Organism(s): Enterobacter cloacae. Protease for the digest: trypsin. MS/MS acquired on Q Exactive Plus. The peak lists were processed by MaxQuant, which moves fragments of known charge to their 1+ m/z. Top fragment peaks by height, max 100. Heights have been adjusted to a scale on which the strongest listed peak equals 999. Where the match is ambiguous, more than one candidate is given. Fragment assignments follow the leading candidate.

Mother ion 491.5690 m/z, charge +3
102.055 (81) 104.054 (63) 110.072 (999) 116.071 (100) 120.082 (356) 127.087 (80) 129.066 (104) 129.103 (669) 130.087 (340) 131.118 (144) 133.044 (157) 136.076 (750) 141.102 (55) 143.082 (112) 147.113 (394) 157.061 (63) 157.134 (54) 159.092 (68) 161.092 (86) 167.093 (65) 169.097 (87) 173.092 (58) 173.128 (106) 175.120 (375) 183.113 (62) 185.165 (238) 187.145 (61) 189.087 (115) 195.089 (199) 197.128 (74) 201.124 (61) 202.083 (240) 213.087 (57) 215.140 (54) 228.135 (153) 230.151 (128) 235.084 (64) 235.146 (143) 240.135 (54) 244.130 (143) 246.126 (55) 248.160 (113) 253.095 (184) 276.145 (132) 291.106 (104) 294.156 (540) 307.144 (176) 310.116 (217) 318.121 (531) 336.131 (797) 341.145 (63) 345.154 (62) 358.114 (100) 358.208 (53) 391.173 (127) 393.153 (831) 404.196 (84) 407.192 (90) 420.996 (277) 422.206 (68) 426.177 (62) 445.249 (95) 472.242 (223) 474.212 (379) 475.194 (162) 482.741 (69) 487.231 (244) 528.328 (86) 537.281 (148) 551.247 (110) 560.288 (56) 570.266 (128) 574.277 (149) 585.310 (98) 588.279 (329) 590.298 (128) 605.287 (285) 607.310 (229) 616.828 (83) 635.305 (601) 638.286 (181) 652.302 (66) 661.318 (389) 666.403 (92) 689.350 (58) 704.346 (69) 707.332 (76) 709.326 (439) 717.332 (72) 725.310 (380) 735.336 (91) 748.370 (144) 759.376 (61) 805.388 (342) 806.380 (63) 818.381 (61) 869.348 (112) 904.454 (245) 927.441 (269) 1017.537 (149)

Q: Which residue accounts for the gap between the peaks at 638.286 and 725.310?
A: The separation is 87.024, consistent with serine (S) at residue mass 87.032.

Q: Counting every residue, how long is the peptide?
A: Number of residues: 12.

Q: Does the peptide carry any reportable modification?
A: Yes. To be listed: oxidation on M11.

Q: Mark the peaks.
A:
147.113,y1+ +K
422.206,y3+ +QM[+15.9949]
551.247,y4+ +E
638.286,y5+ +S
725.310,y6+ +S
244.130,b2+ +KD
472.242,b4+ +DL
635.305,b5+ +Y
129.103,y1-H2O+
130.087,y1-NH3+
230.151,y2-CH4SO+
358.208,y3-CH4SO+
404.196,y3-H2O+
661.318,y6-CH4SO+
341.145,b3-H2O+
904.454,b8-H2O+
607.310,a5+
102.055,imm. E
104.054,imm. M
136.076,imm. Y

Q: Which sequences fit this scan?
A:
1. KDDLYLSSEQM[+15.9949]K (very strong)

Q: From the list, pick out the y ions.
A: y1, y3, y4, y5 and y6.

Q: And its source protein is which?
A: Ribonuclease R (rnr, A0A330GHU4), residues 105 to 116 (not unique: other genes encoding it, 1).